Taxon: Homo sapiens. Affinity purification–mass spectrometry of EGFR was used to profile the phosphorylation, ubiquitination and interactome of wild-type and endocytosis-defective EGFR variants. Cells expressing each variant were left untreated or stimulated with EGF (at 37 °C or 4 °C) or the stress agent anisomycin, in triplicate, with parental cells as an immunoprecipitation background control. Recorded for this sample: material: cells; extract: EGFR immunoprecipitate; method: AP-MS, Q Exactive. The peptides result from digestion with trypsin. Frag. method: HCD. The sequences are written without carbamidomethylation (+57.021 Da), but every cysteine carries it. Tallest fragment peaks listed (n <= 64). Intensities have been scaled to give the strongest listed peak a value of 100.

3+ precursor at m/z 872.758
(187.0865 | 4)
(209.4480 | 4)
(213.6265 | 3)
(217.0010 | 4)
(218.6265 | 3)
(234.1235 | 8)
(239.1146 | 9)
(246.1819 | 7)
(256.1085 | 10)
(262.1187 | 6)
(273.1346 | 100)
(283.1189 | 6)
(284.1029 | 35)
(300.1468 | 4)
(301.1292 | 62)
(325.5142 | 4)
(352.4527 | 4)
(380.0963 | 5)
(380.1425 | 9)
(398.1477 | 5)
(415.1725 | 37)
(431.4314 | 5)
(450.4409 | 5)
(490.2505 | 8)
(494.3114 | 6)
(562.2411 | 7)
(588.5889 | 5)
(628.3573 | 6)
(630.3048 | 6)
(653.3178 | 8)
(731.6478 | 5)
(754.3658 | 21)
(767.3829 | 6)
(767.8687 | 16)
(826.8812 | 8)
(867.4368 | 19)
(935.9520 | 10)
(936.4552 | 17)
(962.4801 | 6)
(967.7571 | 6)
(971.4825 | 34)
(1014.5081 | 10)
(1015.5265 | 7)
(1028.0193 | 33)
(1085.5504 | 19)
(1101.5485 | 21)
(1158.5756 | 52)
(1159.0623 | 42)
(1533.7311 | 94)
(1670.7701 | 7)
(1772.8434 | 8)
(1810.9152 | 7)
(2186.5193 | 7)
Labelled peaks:
y2 +VK: 246.1819
y4 +DE: 490.2505
y5 +Y: 653.3178
y6 +T: 754.3658
y7 +L: 867.4368
y8 +F: 1014.5081
y9 +A: 1085.5504
y13: 1533.7311
y14 +H: 1670.7701
y16++ +VT: 935.9520
y17++ +A: 971.4825
y18++ +L: 1028.0193
y19++ +F: 1101.5485
y20++ +N: 1158.5756
b2 +NW: 301.1292
b3 +N: 415.1725
b4 +F: 562.2411
y14-H2O++: 826.8812
y17-H2O++: 962.4801
b2-H2O: 283.1189
b2-NH3: 284.1029
b3-NH3: 398.1477
a2: 273.1346
int(NF-CO): 234.1235
int(TH): 239.1146
int(NF): 262.1187
int(TYD): 380.1425
y16++ iso1: 936.4552
Suggested sequence: NWNFLAVTHPGYMAFLTYDEVK (high, 99%)
Calculated mass: 2615.2519 Da
Matched intensity: 78%
Backbone bonds with an ion: 14 of 21
Neutral mass: 2615.252 Da
Residues whose order the peaks leave open: N1-W2, V7-T8, P10-M13, D19-E20, V21-K22